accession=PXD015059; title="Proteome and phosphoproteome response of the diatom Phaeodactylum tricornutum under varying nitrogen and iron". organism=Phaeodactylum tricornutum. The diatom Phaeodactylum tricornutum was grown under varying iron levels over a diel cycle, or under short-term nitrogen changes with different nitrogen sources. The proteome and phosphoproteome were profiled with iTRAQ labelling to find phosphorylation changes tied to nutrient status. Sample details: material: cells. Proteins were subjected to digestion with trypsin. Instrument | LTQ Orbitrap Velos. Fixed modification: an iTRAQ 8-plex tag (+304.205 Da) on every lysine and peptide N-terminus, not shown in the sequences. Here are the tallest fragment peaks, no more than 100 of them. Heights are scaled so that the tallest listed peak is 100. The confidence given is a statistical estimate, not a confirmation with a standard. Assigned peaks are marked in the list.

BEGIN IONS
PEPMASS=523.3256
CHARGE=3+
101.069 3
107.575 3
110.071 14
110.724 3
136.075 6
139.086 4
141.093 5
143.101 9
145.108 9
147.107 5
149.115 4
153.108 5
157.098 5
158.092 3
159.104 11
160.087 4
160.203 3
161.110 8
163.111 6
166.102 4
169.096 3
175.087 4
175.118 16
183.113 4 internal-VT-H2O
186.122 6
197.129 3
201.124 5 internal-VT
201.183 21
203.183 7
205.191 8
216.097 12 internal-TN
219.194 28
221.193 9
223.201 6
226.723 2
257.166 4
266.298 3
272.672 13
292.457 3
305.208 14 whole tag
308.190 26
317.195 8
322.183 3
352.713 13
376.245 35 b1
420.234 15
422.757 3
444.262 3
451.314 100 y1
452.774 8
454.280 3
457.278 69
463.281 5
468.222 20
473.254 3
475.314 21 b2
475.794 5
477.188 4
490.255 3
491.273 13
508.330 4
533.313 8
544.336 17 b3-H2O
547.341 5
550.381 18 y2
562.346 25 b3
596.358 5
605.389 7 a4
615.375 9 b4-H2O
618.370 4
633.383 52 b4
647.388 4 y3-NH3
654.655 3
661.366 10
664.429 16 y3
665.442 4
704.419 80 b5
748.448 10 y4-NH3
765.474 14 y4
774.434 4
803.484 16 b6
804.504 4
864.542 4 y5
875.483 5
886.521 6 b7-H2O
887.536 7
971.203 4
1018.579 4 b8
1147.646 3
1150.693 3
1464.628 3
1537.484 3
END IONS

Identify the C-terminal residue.
Lysine [K].

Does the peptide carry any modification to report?
The answer is no.

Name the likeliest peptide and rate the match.
1) AVSAAVTNVK	99%

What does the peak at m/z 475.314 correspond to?
The peak at m/z 475.314 comes from b2, that is, the first 2 residues (AV), charge 1+.

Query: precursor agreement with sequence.
That is an error of -0.3 ppm, since the calculated m/z is 523.3258.